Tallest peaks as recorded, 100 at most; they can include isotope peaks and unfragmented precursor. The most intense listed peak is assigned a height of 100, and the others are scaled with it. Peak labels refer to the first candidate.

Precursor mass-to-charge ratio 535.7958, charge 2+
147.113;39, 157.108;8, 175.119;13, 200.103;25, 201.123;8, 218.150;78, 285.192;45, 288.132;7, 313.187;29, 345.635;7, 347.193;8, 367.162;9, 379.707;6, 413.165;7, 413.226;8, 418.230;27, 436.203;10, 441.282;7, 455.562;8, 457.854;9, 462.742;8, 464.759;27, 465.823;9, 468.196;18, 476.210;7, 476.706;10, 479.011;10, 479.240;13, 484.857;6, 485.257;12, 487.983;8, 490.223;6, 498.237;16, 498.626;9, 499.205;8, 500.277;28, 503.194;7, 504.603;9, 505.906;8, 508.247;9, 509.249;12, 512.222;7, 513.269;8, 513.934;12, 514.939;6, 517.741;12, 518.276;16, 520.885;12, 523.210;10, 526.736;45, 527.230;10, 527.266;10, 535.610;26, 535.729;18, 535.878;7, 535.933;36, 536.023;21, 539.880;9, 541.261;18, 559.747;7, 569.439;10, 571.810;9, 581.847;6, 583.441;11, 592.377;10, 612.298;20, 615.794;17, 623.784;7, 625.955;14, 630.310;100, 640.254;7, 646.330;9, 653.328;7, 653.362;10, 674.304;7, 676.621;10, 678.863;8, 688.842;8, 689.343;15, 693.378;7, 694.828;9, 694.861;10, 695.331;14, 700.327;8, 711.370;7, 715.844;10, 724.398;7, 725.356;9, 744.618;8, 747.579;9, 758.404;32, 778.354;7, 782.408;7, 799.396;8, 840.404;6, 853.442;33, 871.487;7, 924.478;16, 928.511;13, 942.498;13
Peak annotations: y1 +K 147.113; y2 +A 218.150; y3 +E 347.193; y4 +A 418.230; y6 +PD 630.310; y7 +K 758.404; y7++ 379.707; y8 +L 871.487; y9 +G 928.511; y9++ 464.759; y10++ +A 500.277; b3 +AAG 200.103; b4 +L 313.187; b5 +K 441.282; b7 +PD 653.362; b8 +A 724.398; b9 +E 853.442; b10 +A 924.478; b10++ 462.742; y2-NH3 201.123; y6-H2O 612.298; a4 285.192; internal-PDAE 413.165
Candidates:
* AAGLKPDAEAK, 99%
Formula: C46H79N13O16; Theoretical neutral mass: 1069.5768 Da; Precursor mass error: +0.3 ppm; Share of listed intensity explained: 41%; Cleavages seen: 9 of 10; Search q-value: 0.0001; Protein match: Ubiquitin carboxyl-terminal hydrolase family 2 protein (TGME49_289330, S8F383); Species: Toxoplasma gondii; Residues the ladder does not order: P6-D7

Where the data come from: The analysed material came from Toxoplasma gondii ME49. Experimental condition: extract: streptavidin enrichment of biotinylated proteins, in-gel tryptic digest. The sample was digested using trypsin.